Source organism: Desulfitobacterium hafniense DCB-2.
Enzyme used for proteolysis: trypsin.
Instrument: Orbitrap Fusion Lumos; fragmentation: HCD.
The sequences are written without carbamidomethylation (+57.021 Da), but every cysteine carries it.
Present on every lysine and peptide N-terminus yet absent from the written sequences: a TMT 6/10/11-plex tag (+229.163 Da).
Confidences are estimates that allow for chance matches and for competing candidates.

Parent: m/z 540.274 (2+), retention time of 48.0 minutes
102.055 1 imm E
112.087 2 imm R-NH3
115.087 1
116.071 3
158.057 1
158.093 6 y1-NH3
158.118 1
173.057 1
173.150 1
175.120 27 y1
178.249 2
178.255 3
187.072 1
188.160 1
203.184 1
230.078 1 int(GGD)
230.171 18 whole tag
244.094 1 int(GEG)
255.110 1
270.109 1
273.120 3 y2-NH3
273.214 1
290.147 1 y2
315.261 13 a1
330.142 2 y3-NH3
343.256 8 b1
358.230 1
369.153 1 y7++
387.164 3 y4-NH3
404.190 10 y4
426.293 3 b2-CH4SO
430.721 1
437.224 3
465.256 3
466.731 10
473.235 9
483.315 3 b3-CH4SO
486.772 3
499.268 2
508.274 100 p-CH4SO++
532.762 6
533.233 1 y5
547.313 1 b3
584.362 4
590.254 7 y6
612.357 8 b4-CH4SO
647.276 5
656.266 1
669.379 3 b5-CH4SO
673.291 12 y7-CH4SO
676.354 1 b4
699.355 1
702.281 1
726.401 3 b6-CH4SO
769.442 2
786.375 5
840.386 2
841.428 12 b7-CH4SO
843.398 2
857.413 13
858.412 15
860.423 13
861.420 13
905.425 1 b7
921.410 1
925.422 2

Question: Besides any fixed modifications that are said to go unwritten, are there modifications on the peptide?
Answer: Yes. What should be reported: oxidation on M2.

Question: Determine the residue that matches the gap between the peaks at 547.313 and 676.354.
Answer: It works out to 129.041, which fits glutamate (E) (residue mass 129.043).

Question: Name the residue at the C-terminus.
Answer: Arginine, R.

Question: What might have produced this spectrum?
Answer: LM[+15.9949]GEGGDR
Confidence in the match: 99%